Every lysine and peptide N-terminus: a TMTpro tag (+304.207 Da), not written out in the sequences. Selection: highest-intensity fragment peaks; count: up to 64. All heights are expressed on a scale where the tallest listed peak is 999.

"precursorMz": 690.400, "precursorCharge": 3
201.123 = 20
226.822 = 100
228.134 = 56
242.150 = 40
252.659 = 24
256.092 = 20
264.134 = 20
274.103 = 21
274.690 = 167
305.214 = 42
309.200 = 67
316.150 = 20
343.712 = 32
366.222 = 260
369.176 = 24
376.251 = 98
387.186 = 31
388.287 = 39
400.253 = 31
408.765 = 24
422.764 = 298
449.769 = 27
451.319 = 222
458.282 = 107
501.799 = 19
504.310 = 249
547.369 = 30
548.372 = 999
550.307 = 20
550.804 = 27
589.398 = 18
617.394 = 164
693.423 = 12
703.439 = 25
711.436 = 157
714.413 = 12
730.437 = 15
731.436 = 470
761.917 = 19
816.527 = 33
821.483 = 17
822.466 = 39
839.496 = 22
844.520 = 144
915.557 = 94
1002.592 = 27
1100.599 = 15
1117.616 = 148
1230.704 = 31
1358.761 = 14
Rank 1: AQLNLASDLQYPK, probability 0.99
Chemical formula: C81[13C]14H155N19[15N]4O27; Matched intensity: 74%; Cleavages seen: 12 of 12; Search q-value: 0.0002; Protein: Organic solvent tolerance protein (ostA, Q6MLA3); Protein's organism: Bdellovibrio bacteriovorus; Order taken from the database: none
Peak assignments: 228.134 (internal LN), 242.150 (internal QL), 256.092 (internal ASD-H2O), 274.103 (internal ASD), 274.690 (y2++), 305.214 (intact tag), 316.150 (internal SDL), 376.251 (b1), 387.186 (internal LASD), 451.319 (y1), 504.310 (b2), 548.372 (y2), 589.398 (a3), 617.394 (b3), 693.423 (y3-H2O), 703.439 (a4), 711.436 (y3), 714.413 (b4-NH3), 731.436 (b4), 816.527 (a5), 821.483 (y4-H2O), 822.466 (y4-NH3), 839.496 (y4), 844.520 (b5), 915.557 (b6), 1002.592 (b7), 1100.599 (b8-NH3), 1117.616 (b8), 1230.704 (b9), 1358.761 (b10)

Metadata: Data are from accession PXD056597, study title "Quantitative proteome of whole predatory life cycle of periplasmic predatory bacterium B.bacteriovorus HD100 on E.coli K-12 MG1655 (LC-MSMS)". The sample derives from Bdellovibrio bacteriovorus HD100. Sample conditions: strain: HD100 and K-12 MG1655; material: cell pellet; genotype: wild type; medium: Ca/HEPES buffer. The peptides result from digestion with trypsin. Run on Orbitrap Fusion Lumos.